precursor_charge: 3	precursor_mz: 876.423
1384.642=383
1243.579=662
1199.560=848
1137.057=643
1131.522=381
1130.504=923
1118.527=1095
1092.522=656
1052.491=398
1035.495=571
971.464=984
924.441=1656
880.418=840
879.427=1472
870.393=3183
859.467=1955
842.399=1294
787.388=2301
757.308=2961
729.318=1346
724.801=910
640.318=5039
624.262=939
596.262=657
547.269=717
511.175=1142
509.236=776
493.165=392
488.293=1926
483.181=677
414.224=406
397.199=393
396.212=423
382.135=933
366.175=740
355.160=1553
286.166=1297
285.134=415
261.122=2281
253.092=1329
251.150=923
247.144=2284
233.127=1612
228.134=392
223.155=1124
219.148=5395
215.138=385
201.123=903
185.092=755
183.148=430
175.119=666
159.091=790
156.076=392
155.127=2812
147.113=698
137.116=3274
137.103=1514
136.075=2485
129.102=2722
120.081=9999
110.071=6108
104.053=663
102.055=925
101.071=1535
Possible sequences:
1) FVEEDHIPYINAFQHFPEQMK(+8.01) [99%]
Bond coverage: 13 of 20; Protein match: TATA box-binding protein-associated factor RNA polymerase I subunit B (TAF1B, Q53T94); Position in protein: 237-257
Peaks accounted for: 155.127 y1 | 286.166 y2 | 414.224 y3 | 640.318 y5 | 787.388 y6 | 924.441 y7 | 1052.491 y8 | 1199.560 y9 | 1384.642 y11 | 879.427 y14²⁺ | 247.144 b2 | 757.308 b6 | 870.393 b7 | 1130.504 b9 | 1243.579 b10 | 137.116 y1-H2O | 396.212 y3-H2O | 397.199 y3-NH3 | 219.148 a2 | 729.318 a6 | 842.399 a7 | 223.155 internal-HI-CO | 228.134 internal-IN | 233.127 internal-PY-CO | 251.150 internal-HI | 253.092 internal-DH | 261.122 internal-PY | 285.134 internal-HF | 355.160 internal-PEQ | 366.175 internal-DHI | 382.135 internal-EDH | 511.175 internal-EEDH | 101.071 immonium Q | 102.055 immonium E | 104.053 immonium M | 110.071 immonium H | 120.081 immonium F | 136.075 immonium Y

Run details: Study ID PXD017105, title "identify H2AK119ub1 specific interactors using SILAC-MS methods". Sample from Homo sapiens. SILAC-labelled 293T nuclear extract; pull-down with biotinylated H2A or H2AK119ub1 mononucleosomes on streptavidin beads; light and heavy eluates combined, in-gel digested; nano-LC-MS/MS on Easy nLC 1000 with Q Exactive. Sample details: strain: HEK293T; material: nuclear extract pull-down; extract: mononucleosome pull-down, in-gel digest; bait: H2AK119ub1 mononucleosome and unmodified H2A mononucleosome mixed. enzyme=trypsin. The spectra come from Q Exactive, and fragmentation was by HCD.